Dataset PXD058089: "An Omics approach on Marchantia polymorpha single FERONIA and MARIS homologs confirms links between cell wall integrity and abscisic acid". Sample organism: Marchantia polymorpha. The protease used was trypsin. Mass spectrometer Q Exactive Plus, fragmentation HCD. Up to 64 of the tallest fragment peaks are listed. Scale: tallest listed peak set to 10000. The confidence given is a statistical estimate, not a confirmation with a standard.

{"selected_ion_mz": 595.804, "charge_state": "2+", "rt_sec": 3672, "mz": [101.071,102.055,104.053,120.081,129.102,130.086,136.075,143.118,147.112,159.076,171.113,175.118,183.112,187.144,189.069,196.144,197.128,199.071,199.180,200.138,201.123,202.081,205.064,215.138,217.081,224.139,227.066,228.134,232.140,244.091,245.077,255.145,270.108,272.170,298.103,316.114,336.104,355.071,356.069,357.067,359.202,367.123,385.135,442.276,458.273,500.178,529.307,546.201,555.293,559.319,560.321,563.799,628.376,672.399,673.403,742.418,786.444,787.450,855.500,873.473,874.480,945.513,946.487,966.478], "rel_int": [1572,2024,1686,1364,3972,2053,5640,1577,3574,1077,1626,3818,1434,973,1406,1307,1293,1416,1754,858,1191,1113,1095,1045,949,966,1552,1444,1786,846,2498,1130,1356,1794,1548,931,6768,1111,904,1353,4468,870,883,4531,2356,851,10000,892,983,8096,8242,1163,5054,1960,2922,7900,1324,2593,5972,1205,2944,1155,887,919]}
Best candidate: MGM[Oxidation]LNVSPIGR
Match confidence: 70%
Other candidates: M[Oxidation]GMLNVSPIGR (confidence 30%)
Precursor neutral mass: 1189.593 Da
Matched peaks for the first candidate: y1+ 175.118, y2+ 232.140, y4+ 442.276, y5+ 529.307, y6+ 628.376, y7+ 742.418, y8+ 855.500, b2+ 189.069, b3+ 336.104, b5-NH3+ 546.201, immonium M 104.053